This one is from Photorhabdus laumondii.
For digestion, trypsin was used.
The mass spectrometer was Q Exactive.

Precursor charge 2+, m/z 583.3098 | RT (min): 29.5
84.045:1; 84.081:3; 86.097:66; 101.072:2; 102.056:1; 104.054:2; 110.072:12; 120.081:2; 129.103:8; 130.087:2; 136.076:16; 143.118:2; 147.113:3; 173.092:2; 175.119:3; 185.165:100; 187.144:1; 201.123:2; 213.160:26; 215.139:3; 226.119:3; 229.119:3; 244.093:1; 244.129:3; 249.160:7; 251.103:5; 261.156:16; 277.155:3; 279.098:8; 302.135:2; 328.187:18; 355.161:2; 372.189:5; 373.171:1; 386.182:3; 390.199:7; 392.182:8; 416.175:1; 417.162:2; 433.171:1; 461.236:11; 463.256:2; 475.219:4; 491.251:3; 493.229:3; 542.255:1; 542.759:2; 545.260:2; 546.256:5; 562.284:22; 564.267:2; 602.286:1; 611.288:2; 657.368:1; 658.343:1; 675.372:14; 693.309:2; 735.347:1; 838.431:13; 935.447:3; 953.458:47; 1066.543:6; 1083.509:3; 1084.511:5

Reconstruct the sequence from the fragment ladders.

Since the precursor at m/z 583.3098 has charge 2+, its neutral mass is 1164.605 Da.

y ions read from the C-terminal end; the starting point is water plus a proton (19.018):
y1 147.113: +128.095 = K
y2 261.156: +114.043 = N
y3 390.199: +129.043 = E
y4 461.236: +71.037 = A
y5 562.284: +101.048 = T
y6 675.372: +113.088 = L/I
y7 838.431: +163.059 = Y
y8 953.458: +115.027 = D
y9 1066.543: +113.085 = L/I
From the end of the y ladder to the whole peptide (MH+): 99.07 = V

The b-ion series, read from the N-terminus, with a start of 1.007 (one proton):
b2 213.160: +212.153 = possibly L/I + V (order not shown)
b3 328.187: +115.027 = D
b4 491.251: +163.064 = Y

Matched peptide: VIDYLTAENK. Calculated mass: 1164.603 Da. The masses do not tell L from I, so that choice is not read from the ladders.

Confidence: almost certain, 99%
Fragment ions:
84.045 E-H2O immonium
84.081 K-NH3 immonium
86.097 L/I immonium
102.056 E immonium
129.103 y1-H2O
130.087 y1-NH3
136.076 Y immonium
147.113 y1
173.092 int TA
185.165 a2
187.144 int LT-CO
201.123 int ID-CO
213.160 b2
215.139 int LT
229.119 int ID
244.093 int EN
244.129 y2-NH3
249.160 int YL-CO
251.103 int DY-CO
261.156 y2
277.155 int YL
279.098 int DY
302.135 int TAE
328.187 b3
372.189 y3-H2O
373.171 y3-NH3
390.199 y3
392.182 int IDY
416.175 int TAEN
461.236 y4
463.256 a4
491.251 b4
493.229 int DYLT
545.260 y5-NH3
562.284 y5
658.343 y6-NH3
675.372 y6
838.431 y7
935.447 y8-H2O
953.458 y8
1066.543 y9